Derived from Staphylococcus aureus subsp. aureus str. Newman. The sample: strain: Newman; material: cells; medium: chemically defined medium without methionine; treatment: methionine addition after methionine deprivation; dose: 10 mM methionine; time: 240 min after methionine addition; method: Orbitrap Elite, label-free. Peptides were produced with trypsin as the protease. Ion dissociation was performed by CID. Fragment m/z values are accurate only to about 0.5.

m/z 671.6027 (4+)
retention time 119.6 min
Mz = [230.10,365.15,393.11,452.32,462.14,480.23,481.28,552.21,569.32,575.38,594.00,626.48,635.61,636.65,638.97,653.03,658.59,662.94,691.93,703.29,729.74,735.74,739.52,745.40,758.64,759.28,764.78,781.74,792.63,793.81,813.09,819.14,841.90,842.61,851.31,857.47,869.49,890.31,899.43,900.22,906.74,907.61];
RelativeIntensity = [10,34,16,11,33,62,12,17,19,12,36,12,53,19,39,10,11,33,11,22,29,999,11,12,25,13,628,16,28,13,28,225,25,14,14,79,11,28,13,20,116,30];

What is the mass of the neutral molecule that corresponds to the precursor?
From (m/z − 1.00728) × 4 we get 2682.382 Da.

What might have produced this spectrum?
GGDYSPSIKPWILPNFTALVNHEK 0.99

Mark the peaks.
mz,ion
735.74,y19+++
764.78,y20+++
819.14,y21+++
857.47,y22+++
480.23,b5
635.61,y11++
365.15,a4
462.14,b5-H2O
890.31,y15++
703.29,y18+++
481.28,b5 isotope